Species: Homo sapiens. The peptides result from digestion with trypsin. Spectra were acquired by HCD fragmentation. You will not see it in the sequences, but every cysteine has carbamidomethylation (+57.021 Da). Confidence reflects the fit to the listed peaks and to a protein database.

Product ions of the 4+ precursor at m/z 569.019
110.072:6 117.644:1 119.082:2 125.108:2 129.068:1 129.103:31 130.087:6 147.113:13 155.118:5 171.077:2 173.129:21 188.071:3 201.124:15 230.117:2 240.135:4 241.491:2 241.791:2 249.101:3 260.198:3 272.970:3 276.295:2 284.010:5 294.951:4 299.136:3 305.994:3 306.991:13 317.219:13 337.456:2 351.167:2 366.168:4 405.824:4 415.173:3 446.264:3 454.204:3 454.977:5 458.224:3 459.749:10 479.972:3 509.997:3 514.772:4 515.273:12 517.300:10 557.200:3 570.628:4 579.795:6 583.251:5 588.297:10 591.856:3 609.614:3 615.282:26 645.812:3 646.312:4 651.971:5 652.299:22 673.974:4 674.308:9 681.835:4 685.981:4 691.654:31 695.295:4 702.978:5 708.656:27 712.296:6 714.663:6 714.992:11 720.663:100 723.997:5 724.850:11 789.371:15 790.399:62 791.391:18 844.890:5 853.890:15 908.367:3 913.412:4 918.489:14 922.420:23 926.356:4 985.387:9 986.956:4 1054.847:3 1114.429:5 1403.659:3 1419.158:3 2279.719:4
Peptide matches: {"LSTQHEESADEQKGSEAEGLK": "99%"}
PTMs: none; Elemental formula: C92H149N27O40; Explained intensity: 63%; Protein's organism: Homo sapiens; Precursor neutral mass: 2272.047 Da; Order not fixed by the main ion series: T3-Q4, S8-A9, E11-Q12, G14-E16
Assigned peaks: 147.113 [y(1) +K], 260.198 [y(2) +L], 317.219 [y(3) +G], 446.264 [y(4) +E], 517.300 [y(5) +A], 790.399 [y(8) +GSE], 918.489 [y(9) +K], 459.749 [y(9)²⁺], 588.297 [y(11)²⁺ +EQ], 645.812 [y(12)²⁺ +D], 724.850 [y(14)²⁺ +SA], 789.371 [y(15)²⁺ +E], 853.890 [y(16)²⁺ +E], 922.420 [y(17)²⁺ +H], 615.282 [y(17)³⁺], 691.654 [y(19)³⁺ +TQ], 720.663 [y(20)³⁺ +S], 201.124 [b(2) +LS], 129.103 [y(1)-H2O], 130.087 [y(1)-NH3], 514.772 [y(10)-H2O²⁺], 515.273 [y(10)-NH3²⁺], 579.795 [y(11)-NH3²⁺], 844.890 [y(16)-H2O²⁺], 913.412 [y(17)-H2O²⁺], 173.129 [a(2)], 230.117 [internal TQ], 454.204 [internal STQH], 110.072 [imm H], 646.312 [y(12)²⁺ isotope]